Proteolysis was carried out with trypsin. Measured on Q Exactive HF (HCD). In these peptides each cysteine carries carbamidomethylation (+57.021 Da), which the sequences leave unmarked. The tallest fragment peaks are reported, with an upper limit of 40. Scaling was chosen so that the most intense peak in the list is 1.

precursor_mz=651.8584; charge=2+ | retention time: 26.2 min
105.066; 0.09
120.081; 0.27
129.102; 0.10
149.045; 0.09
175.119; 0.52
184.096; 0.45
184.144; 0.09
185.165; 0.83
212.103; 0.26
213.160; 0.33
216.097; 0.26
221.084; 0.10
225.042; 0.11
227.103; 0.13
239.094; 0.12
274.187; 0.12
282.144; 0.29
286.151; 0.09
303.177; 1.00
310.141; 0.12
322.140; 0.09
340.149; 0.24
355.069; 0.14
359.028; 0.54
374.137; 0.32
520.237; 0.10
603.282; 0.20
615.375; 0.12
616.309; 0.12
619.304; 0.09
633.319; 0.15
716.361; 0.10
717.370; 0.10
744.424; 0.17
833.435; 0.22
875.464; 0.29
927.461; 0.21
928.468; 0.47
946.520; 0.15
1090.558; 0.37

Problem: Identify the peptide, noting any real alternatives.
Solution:
1. VLSQMEK[Succinyl]IVR 99%

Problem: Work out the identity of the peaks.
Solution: 175.119 = y1, 185.165 = a2, 213.160 = b2, 274.187 = y2, 744.424 = y5, 875.464 = y6, 1090.558 = y8

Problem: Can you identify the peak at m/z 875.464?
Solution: The ion y6 accounts for m/z 875.464: the last 6 residues (MEKIVR), charge 1+.

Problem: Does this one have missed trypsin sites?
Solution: None.

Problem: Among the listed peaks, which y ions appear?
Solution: y1, y2, y5, y6 and y8.

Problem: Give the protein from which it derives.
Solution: Aspartate aminotransferase, cytoplasmic (Got1, P05201), residues 284 to 293.